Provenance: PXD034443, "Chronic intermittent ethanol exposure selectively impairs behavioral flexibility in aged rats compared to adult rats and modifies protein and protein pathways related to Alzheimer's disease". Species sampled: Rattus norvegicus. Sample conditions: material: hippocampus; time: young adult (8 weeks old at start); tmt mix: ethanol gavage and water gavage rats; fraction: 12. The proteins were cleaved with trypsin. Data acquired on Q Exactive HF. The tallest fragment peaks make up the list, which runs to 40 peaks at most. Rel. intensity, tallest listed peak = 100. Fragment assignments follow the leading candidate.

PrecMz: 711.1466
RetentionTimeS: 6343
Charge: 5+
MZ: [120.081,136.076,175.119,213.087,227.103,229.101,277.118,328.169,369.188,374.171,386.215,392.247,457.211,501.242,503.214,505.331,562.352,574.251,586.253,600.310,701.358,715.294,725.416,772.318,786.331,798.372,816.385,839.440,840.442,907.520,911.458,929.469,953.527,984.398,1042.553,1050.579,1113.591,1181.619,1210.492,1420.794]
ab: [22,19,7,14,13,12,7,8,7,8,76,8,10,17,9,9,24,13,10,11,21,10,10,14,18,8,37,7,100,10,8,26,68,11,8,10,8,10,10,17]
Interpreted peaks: 120.081 (imm(F)) | 136.076 (imm(Y)) | 175.119 (y1) | 213.087 (PD internal) | 227.103 (EP internal) | 229.101 (PM internal) | 277.118 (EF internal) | 328.169 (PMV internal) | 369.188 (y3-NH3) | 374.171 (PEF internal) | 386.215 (y3) | 392.247 (b1) | 457.211 (DLPM internal) | 501.242 (y4) | 503.214 (PEFE internal) | 505.331 (b2) | 562.352 (b3) | 574.251 (PEFEA internal) | 586.253 (PMVEE internal) | 600.310 (y5) | 701.358 (y6) | 715.294 (PDPEFE internal) | 725.416 (b4) | 798.372 (y7-H2O) | 816.385 (y7) | 840.442 (b5) | 911.458 (y8-H2O) | 929.469 (y8) | 953.527 (b6) | 1042.553 (y9) | 1050.579 (b7) | 1113.591 (y10) | 1181.619 (b8)
Sequence: (+304.21)-SLGYDLPMVEEGEPDPEFEAILDTVDPNR
Estimated confidence: high, 99%
Mods: a TMTpro tag on the N-terminus; Formula: C150[13C]7H240N34[15N]2O55S; Error: -0.6 ppm; Explained intensity: 88%; Cleavages seen: 17 of 28; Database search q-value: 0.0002; Observed mass: 3550.697 Da; Residues whose order the peaks leave open: V9-E19, P27-N28